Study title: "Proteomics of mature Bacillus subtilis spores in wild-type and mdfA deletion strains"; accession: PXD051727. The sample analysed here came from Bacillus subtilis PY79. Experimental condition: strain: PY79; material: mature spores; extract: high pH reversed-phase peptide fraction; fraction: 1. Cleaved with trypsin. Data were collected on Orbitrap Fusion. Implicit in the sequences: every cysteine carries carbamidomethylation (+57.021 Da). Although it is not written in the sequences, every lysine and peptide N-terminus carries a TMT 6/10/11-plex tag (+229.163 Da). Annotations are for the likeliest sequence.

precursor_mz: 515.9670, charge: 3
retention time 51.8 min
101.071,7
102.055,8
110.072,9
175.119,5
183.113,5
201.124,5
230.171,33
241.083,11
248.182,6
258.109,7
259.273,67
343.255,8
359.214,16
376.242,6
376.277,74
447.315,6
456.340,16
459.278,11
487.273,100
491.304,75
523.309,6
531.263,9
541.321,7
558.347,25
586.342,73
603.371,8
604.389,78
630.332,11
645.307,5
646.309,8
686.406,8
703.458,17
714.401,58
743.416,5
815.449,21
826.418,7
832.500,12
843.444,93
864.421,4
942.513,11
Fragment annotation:
376.277	y1 +K
491.304	y2 +D
604.389	y3 +L
703.458	y4 +V
832.500	y5 +E
359.214	b1 +E
487.273	b2 +Q
586.342	b3 +V
714.401	b4 +Q
843.444	b5 +E
942.513	b6 +V
826.418	b5-NH3
459.278	a2
558.347	a3
686.406	a4
815.449	a5
258.109	int(QE)
101.071	Imm-Q
102.055	Imm-E
230.171	cleaved tag
Candidate: EQVQEVLDK, probability 0.99
PTMs: only the fixed ones | Theoretical neutral mass: 1544.8816 Da | Share of listed intensity explained: 78% | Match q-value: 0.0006 | Protein: Putative nitrogen fixation protein YutI (yutI, O32119) | Residues: 41-49 | Neutral mass: 1544.879 Da | Residues the ladder does not order: none